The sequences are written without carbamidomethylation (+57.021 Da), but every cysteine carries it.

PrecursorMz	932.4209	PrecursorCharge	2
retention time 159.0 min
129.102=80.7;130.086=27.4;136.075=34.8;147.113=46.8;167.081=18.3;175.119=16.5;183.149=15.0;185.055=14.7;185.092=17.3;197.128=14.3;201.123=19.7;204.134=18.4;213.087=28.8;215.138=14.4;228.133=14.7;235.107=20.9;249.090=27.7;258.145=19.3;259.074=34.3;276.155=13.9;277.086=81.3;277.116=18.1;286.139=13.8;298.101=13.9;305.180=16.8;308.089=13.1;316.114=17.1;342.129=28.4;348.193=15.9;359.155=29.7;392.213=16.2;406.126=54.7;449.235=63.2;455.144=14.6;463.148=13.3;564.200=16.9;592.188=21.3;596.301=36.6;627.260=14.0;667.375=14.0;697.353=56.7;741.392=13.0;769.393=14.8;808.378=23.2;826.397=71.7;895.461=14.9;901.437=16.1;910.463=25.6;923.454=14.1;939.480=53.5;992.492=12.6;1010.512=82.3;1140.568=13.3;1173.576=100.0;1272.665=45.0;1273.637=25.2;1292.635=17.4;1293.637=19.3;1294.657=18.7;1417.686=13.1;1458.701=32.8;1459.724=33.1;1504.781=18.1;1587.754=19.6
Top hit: M(ox)EEGEVYAIETFGSTGK
Estimated probability: 99%
Also possible: none close
Molecular formula: C80H122N18O31S
Calculated mass: 1862.8244 Da
Precursor mass error: +1.5 ppm
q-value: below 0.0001
Fragment assignments:
y11	1173.58
y10	1010.51
b2	277.09
y1-H2O	129.10
y8	826.40
y5	449.24
y7	697.35
b3	406.13
y9	939.48
y1	147.11
y12	1272.67
y6	596.30
imm. Y	136.08
b2-H2O	259.07
y14	1458.70
b2-CH4SO	213.09
b3-CH4SO	342.13
a2	249.09
y1-NH3	130.09
y8-H2O	808.38
b5	592.19
int YA	235.11
y15	1587.75
y2	204.13
int EEG	316.11
a5	564.20
y3	305.18
y4	392.21
int YAI	348.19
b6-CH4SO	627.26
int EEG-H2O	298.10
int GEV	286.14
b4	463.15
y10-H2O	992.49

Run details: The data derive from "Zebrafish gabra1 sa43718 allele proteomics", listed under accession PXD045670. The sample material stems from Danio rerio. Proteomics of whole brain homogenates from zebrafish larvae carrying the gabra1 sa43718 nonsense allele compared with wildtype siblings. Pools of nine brains per genotype with two biological replicates were analysed to find proteins with abnormal expression after loss of gabra1 function. Digestion: trypsin. Source instrument: Q Exactive.